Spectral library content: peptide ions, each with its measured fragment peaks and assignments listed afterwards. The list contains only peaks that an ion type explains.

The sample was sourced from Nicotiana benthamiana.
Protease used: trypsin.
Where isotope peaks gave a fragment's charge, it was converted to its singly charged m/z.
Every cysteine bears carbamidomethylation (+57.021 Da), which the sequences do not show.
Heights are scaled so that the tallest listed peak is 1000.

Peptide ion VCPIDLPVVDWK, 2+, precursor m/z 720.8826
129.102[81] (y1-H2O)
133.043[36] (Imm-C(cam))
147.113[96] (y1)
159.092[45] (Imm-W)
183.149[193] (PI-CO internal)
211.144[70] (PI internal)
232.111[141] (a2)
260.106[335] (b2)
326.171[142] (PID internal)
333.192[123] (y2)
411.224[60] (PVVD internal)
439.255[94] (PIDL internal)
448.219[65] (y3)
547.287[46] (y4)
635.374[43] (PIDLPV internal)
743.408[369] (y6)
856.493[113] (y7)
971.514[375] (y8)
1181.656[1000] (y10)
1341.687[92] (y11)
Match confidence: 99%

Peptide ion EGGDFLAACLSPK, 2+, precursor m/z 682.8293
102.055[34] (a1)
120.081[270] (Imm-F)
129.102[63] (y1-H2O)
130.086[21] (y1-NH3)
147.113[56] (y1)
169.061[69] (b2-H2O)
187.071[30] (b2)
226.155[31] (y2-H2O)
230.077[23] (GGD internal)
233.164[30] (FL-CO internal)
244.165[222] (y2)
261.160[30] (FL internal)
263.102[19] (DF internal)
274.119[26] (CL internal)
303.112[25] (AAC internal)
320.124[24] (GDF internal)
331.197[207] (y3)
341.109[358] (b4-H2O)
359.120[87] (b4)
377.145[23] (GGDF internal)
444.281[47] (y4)
478.193[53] (a5)
488.177[222] (b5-H2O)
506.189[44] (b5)
591.276[34] (a6)
601.262[75] (b6-H2O)
604.312[141] (y5)
619.271[27] (b6)
672.298[43] (b7-H2O)
675.349[394] (y6)
728.373[31] (y7-H2O)
746.385[1000] (y7)
859.470[501] (y8)
1006.539[217] (y9)
1121.565[40] (y10)
1178.577[67] (y11)
1235.607[19] (y12)
Match confidence: 99%

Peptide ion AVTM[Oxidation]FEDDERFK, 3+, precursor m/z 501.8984
102.055[129] (Imm-E)
120.081[244] (Imm-F)
129.102[472] (y1-H2O)
130.086[148] (y1-NH3)
143.118[1000] (a2)
147.113[258] (y1)
171.113[321] (b2)
579.323[322] (y4)
694.353[86] (y5)
809.380[212] (y6)
938.419[244] (y7)
1085.488[921] (y8)
1168.529[140] (y9-CH4SO)
1232.525[256] (y9)
1269.574[510] (y10-CH4SO)
1333.571[649] (y10)
Match confidence: 99%

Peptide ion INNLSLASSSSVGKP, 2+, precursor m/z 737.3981
116.071[189] (y1)
200.139[142] (a2)
226.155[96] (y2-H2O)
228.134[588] (b2)
244.165[90] (y2)
301.188[97] (y3)
325.150[71] (b3-NH3)
342.177[623] (b3)
455.262[122] (b4)
524.280[200] (b5-H2O)
525.268[74] (b5-NH3)
748.383[246] (y8)
819.422[455] (y9)
932.505[410] (y10)
1019.536[1000] (y11)
1132.630[144] (y12)
1246.664[150] (y13)
Match confidence: 99%